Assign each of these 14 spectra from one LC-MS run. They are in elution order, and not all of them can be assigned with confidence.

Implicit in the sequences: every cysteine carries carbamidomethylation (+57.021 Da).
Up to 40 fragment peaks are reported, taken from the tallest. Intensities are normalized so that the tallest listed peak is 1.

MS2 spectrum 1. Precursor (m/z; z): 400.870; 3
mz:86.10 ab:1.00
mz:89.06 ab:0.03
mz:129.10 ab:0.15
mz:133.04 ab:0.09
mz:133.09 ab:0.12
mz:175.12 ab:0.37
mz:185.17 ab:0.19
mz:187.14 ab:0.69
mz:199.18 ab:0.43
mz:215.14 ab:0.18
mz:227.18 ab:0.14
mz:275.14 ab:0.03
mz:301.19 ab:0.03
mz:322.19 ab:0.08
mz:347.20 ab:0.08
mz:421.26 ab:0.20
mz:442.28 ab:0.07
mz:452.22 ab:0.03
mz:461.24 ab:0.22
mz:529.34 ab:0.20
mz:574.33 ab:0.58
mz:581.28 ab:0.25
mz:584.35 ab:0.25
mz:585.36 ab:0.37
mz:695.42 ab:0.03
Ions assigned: 175.12 is y1 +R; 322.19 is y2 +F; 421.26 is y3 +V; 581.28 is y4 +C; 452.22 is b5; 275.14 is b6²⁺ +P; 129.10 is a2; 133.04 is imm. C(cam)
Peptide call: VGHASPACVFR
ID confidence: very high, 99%
Alternative assignments: n/a
PTMs: only the fixed ones | Theoretical neutral mass: 1199.5870 Da | Intensity explained: 21% | Bond coverage: 6 of 10

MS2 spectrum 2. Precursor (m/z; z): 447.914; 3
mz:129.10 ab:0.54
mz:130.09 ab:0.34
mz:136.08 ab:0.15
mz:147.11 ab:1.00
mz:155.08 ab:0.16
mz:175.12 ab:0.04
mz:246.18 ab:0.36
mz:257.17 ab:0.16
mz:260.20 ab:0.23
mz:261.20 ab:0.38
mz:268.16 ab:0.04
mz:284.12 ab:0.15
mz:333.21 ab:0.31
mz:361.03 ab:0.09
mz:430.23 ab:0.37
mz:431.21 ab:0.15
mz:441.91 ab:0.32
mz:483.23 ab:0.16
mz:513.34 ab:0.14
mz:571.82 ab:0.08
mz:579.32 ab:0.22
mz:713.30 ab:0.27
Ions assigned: 147.11 is y1 +K; 246.18 is y2 +V; 513.34 is y5 +PGL; 257.17 is y5²⁺; 571.82 is y11²⁺; 129.10 is y1-H2O; 130.09 is y1-NH3; 713.30 is b7-NH3; 483.23 is b10-H2O²⁺; 441.91 is p-H2O³⁺; 155.08 is internal PG; 268.16 is internal PGL
Peptide call: QAAMRGDVPGLVK
ID confidence: high, 90%
Alternative assignments: n/a
PTMs: none | Theoretical neutral mass: 1340.7235 Da | Intensity explained: 63% | Bond coverage: 4 of 12

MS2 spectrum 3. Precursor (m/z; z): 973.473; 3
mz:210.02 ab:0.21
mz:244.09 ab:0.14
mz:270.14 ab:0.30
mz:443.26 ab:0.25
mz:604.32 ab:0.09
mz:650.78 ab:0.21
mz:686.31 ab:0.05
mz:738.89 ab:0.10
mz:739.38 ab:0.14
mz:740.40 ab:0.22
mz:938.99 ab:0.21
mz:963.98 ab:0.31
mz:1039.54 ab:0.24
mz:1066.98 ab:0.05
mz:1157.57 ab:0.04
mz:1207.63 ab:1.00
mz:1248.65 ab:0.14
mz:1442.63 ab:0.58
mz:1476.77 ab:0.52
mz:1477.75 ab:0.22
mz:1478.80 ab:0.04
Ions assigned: 443.26 is y4; 740.40 is y7 +PAE; 1039.54 is y10 +PTT; 1207.63 is y12 +PA; 604.32 is y12²⁺; 1476.77 is y15 +PAT; 738.89 is y15²⁺; 244.09 is b2 +DQ; 650.78 is b12²⁺; 686.31 is b13²⁺ +A; 1442.63 is b14 +A; 270.14 is internal PAT
Peptide call: DQAEAEQKAAEEAAPATPAPTTPAEPAKQ
ID confidence: high, 90%
Alternative assignments: n/a
PTMs: none | Theoretical neutral mass: 2917.3941 Da | Intensity explained: 73% | Bond coverage: 8 of 28

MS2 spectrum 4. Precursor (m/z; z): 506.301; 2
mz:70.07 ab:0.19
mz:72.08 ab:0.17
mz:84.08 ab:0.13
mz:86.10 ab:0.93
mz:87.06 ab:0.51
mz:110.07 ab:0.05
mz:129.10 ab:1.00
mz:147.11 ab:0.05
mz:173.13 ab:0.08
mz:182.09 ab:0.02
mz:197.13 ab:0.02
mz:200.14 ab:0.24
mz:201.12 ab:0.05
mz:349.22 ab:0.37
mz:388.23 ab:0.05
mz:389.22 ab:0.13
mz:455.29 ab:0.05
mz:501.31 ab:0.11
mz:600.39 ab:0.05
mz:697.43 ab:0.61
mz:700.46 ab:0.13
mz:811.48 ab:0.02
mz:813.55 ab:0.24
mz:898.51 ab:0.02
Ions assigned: 388.23 is y3 +NVR; 501.31 is y4 +L; 600.39 is y5 +V; 697.43 is y6 +P; 349.22 is y6²⁺; 811.48 is y7 +N; 898.51 is y8 +S; 201.12 is b2 +LS; 173.13 is a2; 197.13 is internal PV; 70.07 is imm. P; 72.08 is imm. V; 86.10 is imm. L/I; 87.06 is imm. N
Peptide call: LSNPVLNVR
ID confidence: very high, 99%
Alternative assignments: n/a
PTMs: none | Theoretical neutral mass: 1010.5873 Da | Intensity explained: 61% | Bond coverage: 6 of 8

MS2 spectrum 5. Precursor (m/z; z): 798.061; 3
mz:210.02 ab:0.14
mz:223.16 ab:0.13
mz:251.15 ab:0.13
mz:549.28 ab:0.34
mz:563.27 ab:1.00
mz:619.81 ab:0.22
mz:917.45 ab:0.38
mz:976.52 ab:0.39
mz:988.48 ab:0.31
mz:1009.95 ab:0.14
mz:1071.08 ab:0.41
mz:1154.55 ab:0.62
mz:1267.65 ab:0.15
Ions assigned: 1154.55 is y9; 917.45 is b8; 988.48 is b9 +A; 563.27 is b10²⁺ +H; 619.81 is b11²⁺ +I; 1009.95 is b17²⁺; 223.16 is internal HI-CO; 251.15 is internal HI
Peptide call: VRGFVQDDAHIFCTEDQVKK
ID confidence: high, 90%
Alternative assignments: n/a
PTMs: only the fixed ones | Theoretical neutral mass: 2391.1641 Da | Intensity explained: 67% | Bond coverage: 5 of 19

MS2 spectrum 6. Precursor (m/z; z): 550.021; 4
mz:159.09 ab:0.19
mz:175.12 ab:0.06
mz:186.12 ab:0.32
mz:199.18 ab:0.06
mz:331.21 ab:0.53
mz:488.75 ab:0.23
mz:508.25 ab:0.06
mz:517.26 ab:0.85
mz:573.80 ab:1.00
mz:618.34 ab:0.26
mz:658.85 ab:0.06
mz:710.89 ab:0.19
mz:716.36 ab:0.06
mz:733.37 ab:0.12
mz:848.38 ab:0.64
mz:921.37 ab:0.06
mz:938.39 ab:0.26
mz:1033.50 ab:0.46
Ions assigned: 175.12 is y1 +R; 331.21 is y3 +GV; 618.34 is y5 +TW; 733.37 is y6 +D; 848.38 is y7 +D; 488.75 is y8²⁺ +K; 1033.50 is y9 +G; 517.26 is y9²⁺; 573.80 is y10²⁺ +I; 658.85 is y12²⁺ +GI; 716.36 is y13²⁺ +D; 938.39 is b9; 508.25 is y9-H2O²⁺; 921.37 is b9-NH3; 186.12 is internal GK; 159.09 is imm. W
Peptide call: NTDHLNADGIIGKDDTWGVR
ID confidence: very high, 99%
Alternative assignments: n/a
PTMs: none | Theoretical neutral mass: 2196.0560 Da | Intensity explained: 95% | Bond coverage: 11 of 19

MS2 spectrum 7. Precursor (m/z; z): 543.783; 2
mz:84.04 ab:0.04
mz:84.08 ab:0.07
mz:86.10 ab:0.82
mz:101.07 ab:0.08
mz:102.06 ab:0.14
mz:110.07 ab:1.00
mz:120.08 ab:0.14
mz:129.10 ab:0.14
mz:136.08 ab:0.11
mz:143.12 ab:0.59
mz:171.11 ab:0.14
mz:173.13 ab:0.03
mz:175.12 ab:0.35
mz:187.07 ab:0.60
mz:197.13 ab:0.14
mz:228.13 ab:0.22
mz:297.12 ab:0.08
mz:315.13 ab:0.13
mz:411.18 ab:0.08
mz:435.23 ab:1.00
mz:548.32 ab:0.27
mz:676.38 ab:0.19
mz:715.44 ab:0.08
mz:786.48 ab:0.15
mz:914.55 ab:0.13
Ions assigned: 175.12 is y1 +R; 435.23 is y3 +PY; 548.32 is y4 +L; 676.38 is y5 +Q; 411.18 is b4; 84.04 is a1; 197.13 is a2; 143.12 is internal LG-CO; 171.11 is internal LG; 187.07 is internal GE; 297.12 is internal GEQ-H2O; 315.13 is internal GEQ; 86.10 is imm. L/I; 101.07 is imm. Q; 102.06 is imm. E; 136.08 is imm. Y
Peptide call: (pyro)-QLGEQLPYR
ID confidence: very high, 98%
Alternative assignments: n/a
PTMs: cyclisation to pyroglutamate on the N-terminus | Theoretical neutral mass: 1085.5506 Da | Intensity explained: 71% | Bond coverage: 4 of 8

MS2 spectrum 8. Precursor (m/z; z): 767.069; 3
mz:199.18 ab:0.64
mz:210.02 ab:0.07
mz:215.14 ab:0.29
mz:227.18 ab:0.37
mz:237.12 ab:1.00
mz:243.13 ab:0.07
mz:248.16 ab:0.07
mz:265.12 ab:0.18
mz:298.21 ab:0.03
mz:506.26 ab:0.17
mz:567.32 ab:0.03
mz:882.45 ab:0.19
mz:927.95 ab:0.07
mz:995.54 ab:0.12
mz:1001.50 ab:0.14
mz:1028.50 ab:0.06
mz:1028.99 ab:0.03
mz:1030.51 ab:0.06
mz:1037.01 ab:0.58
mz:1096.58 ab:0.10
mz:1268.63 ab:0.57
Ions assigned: 248.16 is y2 +TK; 927.95 is y17²⁺; 1001.50 is y18²⁺ +F; 1037.01 is y19²⁺ +A; 227.18 is b2 +LL; 298.21 is b3 +A; 1028.50 is y19-NH3²⁺; 199.18 is a2; 215.14 is internal LT; 243.13 is internal EL
Peptide call: LLAFNASNHGVDLTNEELLTK
ID confidence: low, 60%
Alternative assignments: n/a

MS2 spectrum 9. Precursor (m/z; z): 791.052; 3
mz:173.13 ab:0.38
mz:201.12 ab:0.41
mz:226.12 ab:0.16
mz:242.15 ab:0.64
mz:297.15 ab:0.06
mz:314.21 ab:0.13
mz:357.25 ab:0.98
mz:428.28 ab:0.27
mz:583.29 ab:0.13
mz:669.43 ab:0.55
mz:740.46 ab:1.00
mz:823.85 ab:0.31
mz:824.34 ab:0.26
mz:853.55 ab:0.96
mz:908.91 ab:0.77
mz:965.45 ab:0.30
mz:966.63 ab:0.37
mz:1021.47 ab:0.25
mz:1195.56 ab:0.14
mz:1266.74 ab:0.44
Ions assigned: 583.29 is y5; 1021.47 is y9; 1195.56 is y11 +SS; 823.85 is y15²⁺; 908.91 is y17²⁺ +GL; 965.45 is y18²⁺ +I; 201.12 is b2 +SI; 314.21 is b3 +I; 173.13 is a2
Peptide call: SIIQIGLSCGFSSGPHFSSAYR
ID confidence: high, 90%
Alternative assignments: n/a
PTMs: only the fixed ones | Theoretical neutral mass: 2370.1427 Da | Intensity explained: 33% | Bond coverage: 8 of 21
Probably mixed in: GVSAGDQLIAGALAPIK, 2+, precursor 790.95. Ions: 357.25 is y3; 428.28 is y4; 669.43 is y7; 740.46 is y8; 853.55 is y9; 966.63 is y10; 1266.74 is y13

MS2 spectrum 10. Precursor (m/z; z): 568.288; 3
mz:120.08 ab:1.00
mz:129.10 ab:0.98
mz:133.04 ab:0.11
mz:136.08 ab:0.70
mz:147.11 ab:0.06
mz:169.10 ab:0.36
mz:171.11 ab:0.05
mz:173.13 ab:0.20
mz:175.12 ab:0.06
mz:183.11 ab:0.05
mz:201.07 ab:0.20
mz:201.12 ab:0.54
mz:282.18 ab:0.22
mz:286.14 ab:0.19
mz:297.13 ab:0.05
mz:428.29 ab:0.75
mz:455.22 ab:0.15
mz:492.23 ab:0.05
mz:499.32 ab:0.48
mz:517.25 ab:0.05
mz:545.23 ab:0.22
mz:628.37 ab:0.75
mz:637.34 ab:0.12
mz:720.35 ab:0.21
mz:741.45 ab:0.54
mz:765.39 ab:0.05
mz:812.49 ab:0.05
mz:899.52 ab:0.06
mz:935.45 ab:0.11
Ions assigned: 147.11 is y1 +K; 428.29 is y4 +PAL; 499.32 is y5 +A; 628.37 is y6 +E; 741.45 is y7 +L; 812.49 is y8 +A; 899.52 is y9 +S; 545.23 is b6; 129.10 is y1-H2O; 517.25 is a6; 282.18 is internal PAL; 286.14 is internal DGL; 133.04 is imm. C(cam)
Peptide call: AGMDGLVCSALEAPALK
ID confidence: very high, 99%
Alternative assignments: n/a
PTMs: only the fixed ones | Theoretical neutral mass: 1701.8430 Da | Intensity explained: 53% | Bond coverage: 8 of 16

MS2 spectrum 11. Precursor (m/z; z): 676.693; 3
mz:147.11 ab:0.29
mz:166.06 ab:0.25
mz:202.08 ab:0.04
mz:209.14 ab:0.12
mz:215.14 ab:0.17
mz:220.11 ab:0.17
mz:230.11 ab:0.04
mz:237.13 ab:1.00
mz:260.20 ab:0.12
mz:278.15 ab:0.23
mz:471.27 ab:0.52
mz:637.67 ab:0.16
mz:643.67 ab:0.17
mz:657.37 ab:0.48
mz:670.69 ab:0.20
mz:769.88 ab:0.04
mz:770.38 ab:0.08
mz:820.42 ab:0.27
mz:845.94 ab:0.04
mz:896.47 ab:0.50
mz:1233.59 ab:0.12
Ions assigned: 147.11 is y1 +K; 278.15 is y2 +M; 896.47 is y15²⁺; 643.67 is y16³⁺ +H; 237.13 is b2 +VH; 769.88 is b13²⁺; 209.14 is a2; 670.69 is p-H2O³⁺; 230.11 is internal TQ
Peptide call: VHTQLSDEMIRDIVLMK
ID confidence: high, 90%
Alternative assignments: n/a
PTMs: none | Theoretical neutral mass: 2027.0544 Da | Intensity explained: 52% | Bond coverage: 5 of 16

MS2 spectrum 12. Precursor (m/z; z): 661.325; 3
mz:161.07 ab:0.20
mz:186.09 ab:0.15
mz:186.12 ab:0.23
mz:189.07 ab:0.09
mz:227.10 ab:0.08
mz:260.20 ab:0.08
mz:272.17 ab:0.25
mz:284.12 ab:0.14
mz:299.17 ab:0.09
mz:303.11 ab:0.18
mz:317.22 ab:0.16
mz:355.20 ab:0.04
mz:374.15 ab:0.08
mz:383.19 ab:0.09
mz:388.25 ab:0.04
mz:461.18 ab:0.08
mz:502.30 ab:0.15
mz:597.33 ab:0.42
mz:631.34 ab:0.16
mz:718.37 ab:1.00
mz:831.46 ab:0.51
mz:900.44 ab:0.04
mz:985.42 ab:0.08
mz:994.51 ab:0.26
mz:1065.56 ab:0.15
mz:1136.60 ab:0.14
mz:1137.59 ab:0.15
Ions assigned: 260.20 is y2 +KL; 317.22 is y3 +G; 388.25 is y4 +A; 502.30 is y5 +N; 631.34 is y6 +E; 718.37 is y7 +S; 831.46 is y8 +L; 994.51 is y9 +Y; 1065.56 is y10 +A; 1136.60 is y11 +A; 186.09 is internal NA; 186.12 is internal GK; 227.10 is internal PE; 284.12 is internal PEG; 299.17 is internal GVAA; 383.19 is internal PEGV
Peptide call: GM(ox)TASPEGVAAYLSENAGKL
ID confidence: very high, 98%
Alternative assignments: n/a
PTMs: oxidation on M2 | Theoretical neutral mass: 1980.9463 Da | Intensity explained: 68% | Bond coverage: 10 of 19

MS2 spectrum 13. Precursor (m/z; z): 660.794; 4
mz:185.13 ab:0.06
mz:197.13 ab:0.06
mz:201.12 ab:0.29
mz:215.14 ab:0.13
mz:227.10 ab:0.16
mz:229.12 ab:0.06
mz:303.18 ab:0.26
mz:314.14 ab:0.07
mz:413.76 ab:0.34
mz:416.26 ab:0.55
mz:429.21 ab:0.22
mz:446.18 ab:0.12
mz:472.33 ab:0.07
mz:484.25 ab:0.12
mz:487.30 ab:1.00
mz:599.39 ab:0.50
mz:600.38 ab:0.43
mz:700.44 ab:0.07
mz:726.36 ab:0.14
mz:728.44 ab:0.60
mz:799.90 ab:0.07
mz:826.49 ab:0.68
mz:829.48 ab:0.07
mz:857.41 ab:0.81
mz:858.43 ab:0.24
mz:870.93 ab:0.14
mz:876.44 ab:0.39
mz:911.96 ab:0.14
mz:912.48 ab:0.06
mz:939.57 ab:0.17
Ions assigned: 303.18 is y3 +AGR; 416.26 is y4 +L; 487.30 is y5 +A; 600.38 is y6 +I; 728.44 is y8 +GA; 446.18 is b3 +VWC
Peptide call: VWCFMGDGECDEPESLGAIALAGR
ID confidence: high, 90%
Alternative assignments: n/a
PTMs: only the fixed ones | Theoretical neutral mass: 2639.1454 Da | Intensity explained: 37% | Bond coverage: 6 of 23

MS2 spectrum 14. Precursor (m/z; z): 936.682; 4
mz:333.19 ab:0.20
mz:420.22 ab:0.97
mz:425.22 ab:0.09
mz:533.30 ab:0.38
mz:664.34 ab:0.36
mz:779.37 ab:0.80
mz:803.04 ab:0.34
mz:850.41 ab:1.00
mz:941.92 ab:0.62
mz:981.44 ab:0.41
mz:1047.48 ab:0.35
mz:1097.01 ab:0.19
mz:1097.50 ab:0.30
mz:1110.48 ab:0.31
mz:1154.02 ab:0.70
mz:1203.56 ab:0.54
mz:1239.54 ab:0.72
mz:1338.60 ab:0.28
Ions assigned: 333.19 is y3 +ASR; 420.22 is y4 +S; 533.30 is y5 +I; 664.34 is y6 +M; 779.37 is y7 +D; 850.41 is y8 +A; 981.44 is y9 +M; 1110.48 is y10 +E; 1239.54 is y11 +E; 1338.60 is y12 +V; 941.92 is b16²⁺; 1047.48 is b18²⁺ +PN; 1097.01 is b19²⁺ +V; 1154.02 is b20²⁺ +N; 1203.56 is b21²⁺ +V; 425.22 is internal PNVN; 1097.50 is b19²⁺ M+1
Peptide call: YEPNHPAANKDGYVYYPNVNVVEEMADMISASR
ID confidence: high, 90%
Alternative assignments: n/a
PTMs: none | Theoretical neutral mass: 3742.7032 Da | Intensity explained: 96% | Bond coverage: 14 of 32

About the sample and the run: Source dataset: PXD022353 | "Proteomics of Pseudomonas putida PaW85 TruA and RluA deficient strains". Sample origin: Pseudomonas putida KT2440. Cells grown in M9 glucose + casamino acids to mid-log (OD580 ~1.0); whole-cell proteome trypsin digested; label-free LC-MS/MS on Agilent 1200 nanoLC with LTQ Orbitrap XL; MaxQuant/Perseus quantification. Conditions of this sample: strain: PaW85 (KT2440 isogenic); material: whole cells; genotype: wild type; medium: M9 glucose + casamino acids; time: mid-log phase. Protein digestion was performed with trypsin. Note that the instrument was LTQ Orbitrap XL.